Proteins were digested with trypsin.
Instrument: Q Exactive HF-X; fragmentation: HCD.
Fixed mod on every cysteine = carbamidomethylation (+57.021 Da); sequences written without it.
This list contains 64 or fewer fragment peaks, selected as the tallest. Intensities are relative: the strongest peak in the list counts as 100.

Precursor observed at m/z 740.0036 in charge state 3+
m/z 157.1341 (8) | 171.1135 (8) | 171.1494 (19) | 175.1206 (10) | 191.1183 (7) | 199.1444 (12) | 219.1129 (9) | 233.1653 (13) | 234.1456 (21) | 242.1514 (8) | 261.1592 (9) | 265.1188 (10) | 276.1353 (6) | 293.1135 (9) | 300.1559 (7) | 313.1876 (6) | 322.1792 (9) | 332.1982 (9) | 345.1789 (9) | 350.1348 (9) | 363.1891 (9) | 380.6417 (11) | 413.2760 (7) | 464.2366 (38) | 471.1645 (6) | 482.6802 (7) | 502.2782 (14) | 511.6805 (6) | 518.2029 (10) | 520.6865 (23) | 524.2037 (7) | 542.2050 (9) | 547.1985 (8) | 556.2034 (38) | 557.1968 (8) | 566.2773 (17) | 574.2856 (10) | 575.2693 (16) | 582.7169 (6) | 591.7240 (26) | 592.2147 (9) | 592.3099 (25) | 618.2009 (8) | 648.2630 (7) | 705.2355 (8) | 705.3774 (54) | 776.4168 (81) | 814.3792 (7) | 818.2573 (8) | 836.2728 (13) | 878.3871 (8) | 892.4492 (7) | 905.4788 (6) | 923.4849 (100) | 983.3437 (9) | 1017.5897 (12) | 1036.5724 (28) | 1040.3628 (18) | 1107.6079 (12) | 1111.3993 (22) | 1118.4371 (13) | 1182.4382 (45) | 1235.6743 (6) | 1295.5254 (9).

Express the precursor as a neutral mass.
First m/z − 1.00728, then × 3: 2216.989 Da.

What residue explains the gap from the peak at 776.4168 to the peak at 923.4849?
That is a gap of 147.0681, so it matches phenylalanine (F) (residue mass 147.0684).

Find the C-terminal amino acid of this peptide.
Lysine (K)

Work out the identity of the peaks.
mz,ion
234.1456,y2
363.1891,y3
464.2366,y4
705.3774,y6
776.4168,y7
923.4849,y8
1036.5724,y9
1107.6079,y10
1235.6743,y12
471.1645,b4
618.2009,b5
705.2355,b6
836.2728,b7
983.3437,b8
1040.3628,b9
520.6865,b9^2
1111.3993,b10
556.2034,b10^2
1182.4382,b11
591.7240,b11^2
1295.5254,b12
648.2630,b12^2
345.1789,y3-18
574.2856,y5-18
575.2693,y5-17
905.4788,y8-18
818.2573,b7-18
511.6805,b9-18^2
547.1985,b10-18^2
1118.4371,b11-64
582.7169,b11-18^2
191.1183,int(FA-28)
219.1129,int(FA)
233.1653,int(LF-28)
242.1514,int(LQ)
261.1592,int(LF)
276.1353,int(FGA)
313.1876,int(ALQ)
332.1982,int(ALF)

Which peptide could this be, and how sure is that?
DM[+15.9949]HAM[+15.9949]SMFGAALFALQTESK, 0.99

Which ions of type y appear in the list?
y2, y3, y4, y6, y7, y8, y9, y10 and y12.

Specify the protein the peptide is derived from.
Citrate synthase (Esi_0292_0040, D8LKC6), residues 157 to 176.

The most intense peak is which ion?
m/z 923.4849, ion y8, the last 8 residues (FALQTESK), charge 1+.

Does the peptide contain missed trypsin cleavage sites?
Missed sites: 0.